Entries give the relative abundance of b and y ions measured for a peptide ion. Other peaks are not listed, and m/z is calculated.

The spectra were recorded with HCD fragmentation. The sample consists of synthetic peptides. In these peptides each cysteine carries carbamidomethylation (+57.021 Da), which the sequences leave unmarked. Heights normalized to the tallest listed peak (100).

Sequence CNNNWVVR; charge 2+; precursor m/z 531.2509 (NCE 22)
```
175.119 82% (y1)
274.187 74% (y2)
275.081 56% (b2)
373.256 79% (y3)
389.124 20% (b3)
394.214 5% (y6^2)
451.236 6% (y7^2)
503.167 21% (b4)
559.335 53% (y4)
673.378 49% (y5)
689.246 20% (b5)
787.421 100% (y6)
788.314 7% (b6)
887.383 10% (b7)
901.464 24% (y7)
```

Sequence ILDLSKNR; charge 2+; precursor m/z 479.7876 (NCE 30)
```
175.119 6% (y1)
227.175 17% (b2)
289.162 4% (y2)
309.190 9% (y5^2)
342.202 20% (b3)
366.704 26% (y6^2)
417.257 6% (y3)
423.246 49% (y7^2)
504.289 31% (y4)
617.373 28% (y5)
732.400 100% (y6)
845.484 22% (y7)
```

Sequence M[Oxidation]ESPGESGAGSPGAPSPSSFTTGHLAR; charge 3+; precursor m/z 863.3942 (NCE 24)
```
175.119 4% (y1)
246.156 4% (y2)
277.085 57% (b2)
327.688 1% (y6^2)
359.240 2% (y3)
364.117 53% (b3)
378.212 2% (y7^2)
451.746 1% (y8^2)
495.262 2% (y9^2)
496.299 2% (y4)
518.192 2% (b5)
553.320 6% (y5)
587.304 53% (y11^2)
630.820 5% (y12^2)
647.234 13% (b6)
654.368 6% (y6)
679.347 94% (y13^2)
714.865 7% (y14^2)
734.266 6% (b7)
743.376 8% (y15^2)
755.416 10% (y7)
791.288 2% (b8)
791.902 98% (y16^2)
835.418 11% (y17^2)
862.325 8% (b9)
863.929 33% (y18^2)
899.448 5% (y19^2)
902.484 6% (y8)
919.346 5% (b10)
927.958 14% (y20^2)
971.474 29% (y21^2)
989.516 5% (y9)
1006.378 25% (b11)
1035.996 4% (y22^2)
1064.506 6% (y23^2)
1076.548 4% (y10)
1113.033 100% (y24^2)
1156.549 23% (y25^2)
1160.452 4% (b13)
1173.601 24% (y11)
1221.070 1% (y26^2)
1231.490 19% (b14)
1260.633 5% (y12)
1357.686 34% (y13)
1415.574 2% (b16)
1582.797 6% (y16)
```

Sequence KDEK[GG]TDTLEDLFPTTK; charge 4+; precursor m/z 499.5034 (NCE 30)
```
147.113 8% (y1)
223.634 27% (y4^2)
244.129 3% (b2)
248.160 15% (y2)
297.168 6% (y5^2)
349.208 12% (y3)
373.172 3% (b3)
446.261 100% (y4)
466.720 8% (b7^2)
523.262 9% (b8^2)
587.783 11% (b9^2)
593.329 20% (y5)
615.310 5% (b4)
645.296 49% (b10^2)
701.838 8% (b11^2)
706.413 2% (y6)
716.357 4% (b5)
821.440 3% (y7)
831.384 5% (b6)
932.432 9% (b7)
1045.516 4% (b8)
1174.559 1% (b9)
1289.586 7% (b10)
```

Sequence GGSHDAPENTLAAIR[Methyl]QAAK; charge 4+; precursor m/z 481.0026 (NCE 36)
```
147.113 22% (y1)
218.150 9% (y2)
263.106 2% (b6^2)
289.187 2% (y3)
311.633 21% (b7^2)
339.141 3% (b4)
350.727 4% (y6^2)
376.154 5% (b8^2)
386.245 16% (y7^2)
417.246 3% (y4)
421.764 58% (y8^2)
454.168 29% (b5)
478.306 30% (y9^2)
525.205 100% (b6)
528.830 13% (y10^2)
585.851 10% (y11^2)
587.362 11% (y5)
622.258 2% (b7)
700.446 11% (y6)
751.301 14% (b8)
771.484 28% (y7)
842.521 51% (y8)
865.344 5% (b9)
955.605 10% (y9)
966.391 2% (b10)
```

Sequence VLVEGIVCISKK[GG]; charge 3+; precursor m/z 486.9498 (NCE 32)
```
213.160 100% (b2)
261.156 28% (y1)
312.228 12% (b3)
375.202 11% (y5^2)
389.251 30% (y2)
424.737 9% (y6^2)
441.271 3% (b4)
476.283 88% (y3)
481.279 4% (y7^2)
498.292 21% (b5)
574.311 2% (y9^2)
589.367 53% (y4)
611.376 19% (b6)
680.387 3% (y11^2)
710.445 2% (b7)
749.397 98% (y5)
848.466 68% (y6)
961.550 11% (y7)
1018.571 25% (y8)
1147.614 8% (y9)
```

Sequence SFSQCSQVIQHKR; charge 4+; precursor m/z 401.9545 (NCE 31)
```
175.119 100% (y1)
220.640 10% (y3^2)
235.108 70% (b2)
284.669 8% (y4^2)
303.214 40% (y2)
322.140 13% (b3)
341.211 56% (y5^2)
385.873 4% (y9^3)
390.746 69% (y6^2)
440.273 68% (y3)
450.198 12% (b4)
454.775 12% (y7^2)
498.291 45% (y8^2)
568.331 98% (y4)
578.306 24% (y9^2)
610.229 5% (b5)
681.415 71% (y5)
685.852 4% (y11^2)
780.484 25% (y6)
```

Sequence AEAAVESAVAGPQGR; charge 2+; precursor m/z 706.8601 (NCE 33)
```
175.119 4% (y1)
201.087 41% (b2)
232.140 7% (y2)
272.124 71% (b3)
343.161 51% (b4)
442.230 15% (b5)
457.252 21% (y4)
514.273 83% (y5)
571.272 5% (b6)
585.310 75% (y6)
658.304 6% (b7)
684.379 51% (y7)
729.341 8% (b8)
755.416 32% (y8)
828.410 4% (b9)
842.448 65% (y9)
899.447 1% (b10)
971.490 100% (y10)
1070.559 40% (y11)
1141.596 13% (y12)
1212.633 7% (y13)
```

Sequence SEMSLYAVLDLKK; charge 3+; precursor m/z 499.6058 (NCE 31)
```
147.113 17% (y1)
217.082 100% (b2)
275.208 20% (y2)
308.705 8% (y5^2)
348.122 6% (b3)
358.239 10% (y6^2)
388.292 26% (y3)
393.758 8% (y7^2)
435.154 6% (b4)
475.289 33% (y8^2)
503.319 41% (y4)
531.832 21% (y9^2)
548.238 8% (b5)
575.348 31% (y10^2)
616.403 82% (y5)
640.868 43% (y11^2)
705.389 3% (y12^2)
711.302 5% (b6)
715.471 61% (y6)
782.339 3% (b7)
786.508 98% (y7)
949.572 79% (y8)
1062.656 13% (y9)
1149.688 19% (y10)
```

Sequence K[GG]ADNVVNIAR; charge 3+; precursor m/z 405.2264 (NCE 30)
```
175.119 15% (y1)
246.156 12% (y2)
286.679 1% (y5^2)
314.182 5% (b2)
359.240 13% (y3)
371.198 1% (b6^2)
428.220 2% (b7^2)
429.209 5% (b3)
473.283 100% (y4)
543.252 32% (b4)
572.352 31% (y5)
642.321 45% (b5)
671.420 1% (y6)
741.389 2% (b6)
```